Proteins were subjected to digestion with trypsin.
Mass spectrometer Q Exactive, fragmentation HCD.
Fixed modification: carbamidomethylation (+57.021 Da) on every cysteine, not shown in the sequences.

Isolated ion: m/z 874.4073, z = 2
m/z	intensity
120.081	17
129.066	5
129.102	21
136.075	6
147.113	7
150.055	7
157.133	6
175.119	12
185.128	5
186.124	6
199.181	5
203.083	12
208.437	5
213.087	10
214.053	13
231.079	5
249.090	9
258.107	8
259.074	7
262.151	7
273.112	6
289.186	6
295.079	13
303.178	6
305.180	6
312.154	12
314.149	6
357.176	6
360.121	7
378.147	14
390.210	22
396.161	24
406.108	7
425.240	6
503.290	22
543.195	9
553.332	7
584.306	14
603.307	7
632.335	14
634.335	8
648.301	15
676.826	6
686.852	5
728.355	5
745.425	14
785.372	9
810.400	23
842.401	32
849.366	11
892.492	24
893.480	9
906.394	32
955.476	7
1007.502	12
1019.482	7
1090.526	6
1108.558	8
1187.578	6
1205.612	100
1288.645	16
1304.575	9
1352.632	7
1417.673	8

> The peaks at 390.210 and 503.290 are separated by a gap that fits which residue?
Subtraction gives 113.080, which matches the residue mass of leucine or isoleucine (L/I) (113.084).

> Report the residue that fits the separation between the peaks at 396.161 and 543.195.
Between the peaks lies a gap of 147.034, matching methionine (M) with oxidation, for which the residue mass is 147.035.

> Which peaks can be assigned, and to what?
120.08  F immonium
129.07  int(GA)
175.12  y(1)
231.08  int(TM(ox)-H2O)
249.09  int(TM(ox))
262.15  y(2)
295.08  int(M(ox)M(ox))
378.15  b(3)-H2O
390.21  y(4)
396.16  b(3)
503.29  y(5)
543.20  b(4)
603.31  y(11)++
632.34  y(6)
676.83  y(12)++
745.43  y(7)
842.40  p-CH4SO++
892.49  y(8)
1007.50  y(9)
1108.56  y(10)
1205.61  y(11)
1288.65  y(12)-CH4SO
1352.63  y(12)

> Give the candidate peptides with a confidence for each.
{"FTM(ox)M(ox)PTDFLELGASR": 0.99}

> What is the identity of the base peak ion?
The peak at m/z 1205.612 is the ion y(11), which here means the last 11 residues (PTDFLELGASR), charge 1+.

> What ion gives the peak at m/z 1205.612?
The peak at m/z 1205.612 is the ion y(11), which here means the last 11 residues (PTDFLELGASR), charge 1+.